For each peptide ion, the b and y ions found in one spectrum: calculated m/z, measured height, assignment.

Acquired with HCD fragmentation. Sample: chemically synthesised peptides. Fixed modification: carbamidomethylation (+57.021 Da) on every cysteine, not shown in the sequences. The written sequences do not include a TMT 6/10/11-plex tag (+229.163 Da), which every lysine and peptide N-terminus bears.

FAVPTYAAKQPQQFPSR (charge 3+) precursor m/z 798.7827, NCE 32
1018.572: 9 b(14)(2+)
1009.555: 18 y(16)(2+)
987.501: 9 y(8)
974.036: 18 y(15)(2+)
945.038: 18 b(13)(2+)
924.502: 100 y(14)(2+)
859.442: 45 y(7)
768.453: 82 b(10)(2+)
743.920: 9 y(11)(2+)
708.401: 18 y(10)(2+)
704.424: 36 b(9)(2+)
672.883: 9 y(9)(2+)
547.344: 82 b(3)
506.272: 9 y(4)
448.276: 45 b(2)
377.239: 27 b(1)
359.204: 18 y(3)
175.119: 18 y(1)

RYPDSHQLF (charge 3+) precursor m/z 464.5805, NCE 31
985.505: 5 b(6)
848.446: 5 b(5)
761.414: 5 b(4)
613.828: 4 b(8)(2+)
557.286: 58 b(7)(2+)
493.256: 100 b(6)(2+)
424.727: 10 b(5)(2+)
386.271: 2 b(1)
381.211: 22 b(4)(2+)
279.170: 4 y(2)
166.086: 11 y(1)

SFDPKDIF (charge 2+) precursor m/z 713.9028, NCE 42
963.535: 2 y(6)
848.508: 45 y(5)
751.455: 4 y(4)
676.350: 1 b(4)
631.363: 1 b(7)(2+)
579.298: 100 b(3)
574.821: 34 b(6)(2+)
517.308: 3 b(5)(2+)
464.271: 10 b(2)
317.202: 21 b(1)

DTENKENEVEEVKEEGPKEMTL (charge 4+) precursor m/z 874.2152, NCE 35
1262.650: 25 y(9)
1133.607: 25 y(8)
1116.602: 12 b(13)(2+)
1103.090: 12 y(15)(2+)
1050.555: 25 y(21)(3+)
1038.569: 25 y(14)(2+)
1004.565: 62 y(7)
989.034: 12 y(13)(2+)
973.858: 12 y(19)(3+)
947.543: 38 y(6)
937.973: 25 b(12)(2+)
924.513: 25 y(12)(2+)
888.439: 100 b(11)(2+)
859.992: 25 y(11)(2+)
849.772: 12 b(16)(3+)
830.765: 50 b(15)(3+)
823.917: 50 b(10)(2+)
810.458: 25 y(10)(2+)
787.751: 25 b(14)(3+)
759.396: 25 b(9)(2+)
744.737: 12 b(13)(3+)
709.862: 88 b(8)(2+)
689.330: 12 b(4)
645.341: 50 b(7)(2+)
588.319: 50 b(6)(2+)
575.287: 38 b(3)
523.798: 12 b(5)(2+)
345.197: 100 b(1)

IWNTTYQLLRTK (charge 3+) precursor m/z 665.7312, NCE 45
1652.932: 4 y(11)
1619.911: 2 b(11)
1466.853: 15 y(10)
1362.762: 3 b(9)
1352.810: 10 y(9)
1251.762: 15 y(8)
1249.678: 5 b(8)
1150.715: 14 y(7)
1136.594: 13 b(7)
1008.535: 16 b(6)
987.651: 10 y(6)
859.593: 9 y(5)
845.472: 39 b(5)
826.970: 14 y(11)(2+)
810.459: 3 b(11)(2+)
759.935: 2 b(10)(2+)
744.424: 35 b(4)
733.930: 7 y(10)(2+)
676.909: 4 y(9)(2+)
643.377: 51 b(3)
633.424: 7 y(3)
626.385: 5 y(8)(2+)
575.861: 4 y(7)(2+)
529.334: 37 b(2)
477.323: 69 y(2)
430.300: 4 y(5)(2+)
376.276: 57 y(1)
373.758: 3 y(4)(2+)
343.254: 100 b(1)
317.216: 2 y(3)(2+)

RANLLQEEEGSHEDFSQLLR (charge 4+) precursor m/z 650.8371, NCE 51
1054.621: 5 b(7)
1007.516: 10 y(8)
925.578: 10 b(6)
878.473: 14 y(7)
797.519: 24 b(5)
763.446: 33 y(6)
685.367: 5 b(10)(2+)
684.435: 19 b(4)
656.857: 14 b(9)(2+)
616.378: 24 y(5)
592.335: 33 b(8)(2+)
571.351: 24 b(3)
529.346: 19 y(4)
527.814: 67 b(7)(2+)
463.293: 67 b(6)(2+)
457.308: 5 b(2)
401.287: 10 y(3)
399.263: 38 b(5)(2+)
386.271: 24 b(1)
342.721: 33 b(4)(2+)
288.203: 19 y(2)
286.179: 33 b(3)(2+)
193.639: 14 b(1)(2+)
175.119: 100 y(1)

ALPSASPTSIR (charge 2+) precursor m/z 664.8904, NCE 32
1154.662: 6 b(10)
1041.578: 7 b(9)
1028.573: 22 y(10)
954.546: 4 b(8)
915.489: 100 y(9)
818.437: 6 y(8)
756.445: 23 b(6)
731.405: 3 y(7)
669.413: 9 b(5)
660.367: 4 y(6)
598.376: 4 b(4)
573.336: 5 y(5)
514.790: 1 y(10)(2+)
458.248: 3 y(9)(2+)
414.291: 67 b(2)
375.235: 1 y(3)
301.207: 58 b(1)
288.203: 2 y(2)
175.119: 19 y(1)

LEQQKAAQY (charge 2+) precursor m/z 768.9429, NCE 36
1227.746: 6 b(7)
1194.632: 31 y(8)
1156.709: 8 b(6)
1085.672: 8 b(5)
1065.589: 22 y(7)
937.530: 18 y(6)
809.472: 29 y(5)
728.414: 40 b(4)
678.406: 97 b(8)(2+)
614.377: 100 b(7)(2+)
578.858: 90 b(6)(2+)
543.340: 67 b(5)(2+)
472.297: 60 b(2)
381.177: 1 y(3)
343.254: 43 b(1)
310.140: 3 y(2)